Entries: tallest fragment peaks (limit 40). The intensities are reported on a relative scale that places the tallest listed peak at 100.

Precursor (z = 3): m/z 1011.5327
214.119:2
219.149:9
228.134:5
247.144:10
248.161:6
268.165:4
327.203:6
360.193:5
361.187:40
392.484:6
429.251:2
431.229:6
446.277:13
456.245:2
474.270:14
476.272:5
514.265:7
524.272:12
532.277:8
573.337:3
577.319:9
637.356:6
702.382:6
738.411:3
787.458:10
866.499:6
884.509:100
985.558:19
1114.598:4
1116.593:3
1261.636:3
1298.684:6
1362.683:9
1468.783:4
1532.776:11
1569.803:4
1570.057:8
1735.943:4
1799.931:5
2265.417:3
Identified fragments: y2 248.161, y4 476.272, y5 577.319, y7 787.458, y8 884.509, y9 985.558, y10 1114.598, y11 1261.636, y12 1362.683, y14 1532.776, y17 1799.931, b2 247.144, b3 361.187, b4 474.270, b5 573.337, b6 702.382, y8-H2O 866.499, y12-CH4SO 1298.684, y14-CH4SO 1468.783, y17-CH4SO 1735.943, a2 219.149, a4 446.277, int VN 214.119, int NI 228.134, int PAV 268.165, int VNI 327.203, int PVY 360.193, int PVYA 431.229, int NIVE 456.245, int PPLTD 524.272, int PVYAT 532.277, int PPLTDI 637.356
Proposed peptides: {"FVNIVEPVYATPAVGLTM(ox)ETPPLTDITK": "99%"}
Modifications: oxidation on M18
Molecular formula: C139H222N30O43S
Monoisotopic mass: 3031.5828 Da
Backbone bonds with an ion: 16 of 27
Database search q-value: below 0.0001
Protein match: Smp_202690 (A0A3Q0KV25)
Protein's organism: Schistosoma mansoni
Order taken from the database: F1-V2, P7-T11, P12-V14, G15-L16, P22-L23, D25-I26, T27-K28

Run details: Species of origin: Schistosoma mansoni. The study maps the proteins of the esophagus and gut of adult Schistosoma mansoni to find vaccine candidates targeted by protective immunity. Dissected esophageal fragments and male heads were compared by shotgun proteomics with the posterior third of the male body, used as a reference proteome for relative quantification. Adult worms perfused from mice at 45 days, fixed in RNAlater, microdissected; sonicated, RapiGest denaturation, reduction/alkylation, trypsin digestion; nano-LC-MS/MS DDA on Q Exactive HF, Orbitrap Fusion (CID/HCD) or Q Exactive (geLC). Sample details: material: esophageal fragment; time: adult, 45 days after mouse infection. Digest: trypsin.